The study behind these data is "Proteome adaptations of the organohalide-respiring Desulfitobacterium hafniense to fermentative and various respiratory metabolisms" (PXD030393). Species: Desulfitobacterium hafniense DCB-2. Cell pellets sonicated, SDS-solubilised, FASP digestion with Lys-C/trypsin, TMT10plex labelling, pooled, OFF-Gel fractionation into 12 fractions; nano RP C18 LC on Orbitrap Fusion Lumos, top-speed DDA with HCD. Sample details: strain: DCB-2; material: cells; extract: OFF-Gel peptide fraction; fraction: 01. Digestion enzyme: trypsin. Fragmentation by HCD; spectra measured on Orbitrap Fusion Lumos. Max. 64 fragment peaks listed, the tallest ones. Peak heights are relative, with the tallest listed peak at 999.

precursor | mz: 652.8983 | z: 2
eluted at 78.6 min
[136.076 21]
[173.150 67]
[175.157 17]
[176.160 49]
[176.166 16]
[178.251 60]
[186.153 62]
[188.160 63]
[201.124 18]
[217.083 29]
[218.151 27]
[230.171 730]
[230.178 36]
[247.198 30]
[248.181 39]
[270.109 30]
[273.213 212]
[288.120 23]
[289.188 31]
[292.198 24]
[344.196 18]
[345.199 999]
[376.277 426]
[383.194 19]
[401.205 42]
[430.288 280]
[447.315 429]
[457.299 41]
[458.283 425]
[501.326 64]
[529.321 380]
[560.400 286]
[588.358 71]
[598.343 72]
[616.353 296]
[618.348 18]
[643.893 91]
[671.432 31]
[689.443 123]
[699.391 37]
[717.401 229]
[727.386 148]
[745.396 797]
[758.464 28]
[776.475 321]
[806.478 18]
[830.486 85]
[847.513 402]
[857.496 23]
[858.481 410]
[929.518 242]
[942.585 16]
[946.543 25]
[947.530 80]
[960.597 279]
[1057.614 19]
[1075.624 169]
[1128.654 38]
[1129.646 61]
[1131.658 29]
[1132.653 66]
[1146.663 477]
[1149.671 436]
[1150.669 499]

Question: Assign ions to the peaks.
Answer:
* 376.28 = y1
* 447.32 = y2
* 560.40 = y3
* 689.44 = y4
* 776.48 = y5
* 847.51 = y6
* 960.60 = y7
* 345.20 = b1
* 458.28 = b2
* 529.32 = b3
* 616.35 = b4
* 745.40 = b5
* 858.48 = b6
* 929.52 = b7
* 671.43 = y4-18
* 758.46 = y5-18
* 830.49 = y6-17
* 942.59 = y7-18
* 598.34 = b4-18
* 727.39 = b5-18
* 430.29 = a2
* 501.33 = a3
* 588.36 = a4
* 717.40 = a5
* 643.89 = p-18^2+
* 217.08 = int. SE
* 270.11 = int. ASE-18
* 288.12 = int. ASE
* 401.21 = int. IASE
* 230.17 = tag ion

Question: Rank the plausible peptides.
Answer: (+229.16)-DIASEIAK(+229.16)
Confidence: 99%
Not ruled out: none

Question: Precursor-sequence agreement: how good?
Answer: The expected m/z is 652.8949, making the error +5.2 ppm.